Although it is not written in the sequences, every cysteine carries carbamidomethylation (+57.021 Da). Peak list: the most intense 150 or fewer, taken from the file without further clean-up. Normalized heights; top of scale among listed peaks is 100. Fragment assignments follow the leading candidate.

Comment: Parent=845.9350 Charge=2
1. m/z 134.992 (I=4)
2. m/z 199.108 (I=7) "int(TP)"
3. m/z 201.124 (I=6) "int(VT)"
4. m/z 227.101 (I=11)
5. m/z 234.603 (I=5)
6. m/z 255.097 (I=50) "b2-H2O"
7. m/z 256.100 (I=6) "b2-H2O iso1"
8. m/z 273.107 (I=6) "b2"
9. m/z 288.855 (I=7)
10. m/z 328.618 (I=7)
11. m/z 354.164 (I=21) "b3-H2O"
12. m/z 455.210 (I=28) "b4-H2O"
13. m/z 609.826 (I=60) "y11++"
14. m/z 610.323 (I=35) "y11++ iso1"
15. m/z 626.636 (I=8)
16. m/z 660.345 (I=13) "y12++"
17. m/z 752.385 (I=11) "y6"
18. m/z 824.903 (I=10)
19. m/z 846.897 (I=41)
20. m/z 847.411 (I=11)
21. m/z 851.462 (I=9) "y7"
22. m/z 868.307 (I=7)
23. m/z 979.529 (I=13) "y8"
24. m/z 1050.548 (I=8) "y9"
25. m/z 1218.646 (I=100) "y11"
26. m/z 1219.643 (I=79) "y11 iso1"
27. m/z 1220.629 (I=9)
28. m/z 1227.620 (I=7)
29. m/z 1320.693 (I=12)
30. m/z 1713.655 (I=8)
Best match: (ac)-TEVTPAAQVDVLYSR
Confidence: high
Modifications: acetylation on the N-terminus
Theoretical neutral mass: 1689.8574 Da
Intensity explained: 75%
Protein match: Lck-interacting transmembrane adapter 1 (LIME1, Q9H400)
Residues: 188-202
Species: Homo sapiens
Measured neutral mass: 1689.855 Da

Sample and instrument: The sample was obtained from Homo sapiens. Protein digestion was performed with trypsin. Fragmentation | HCD.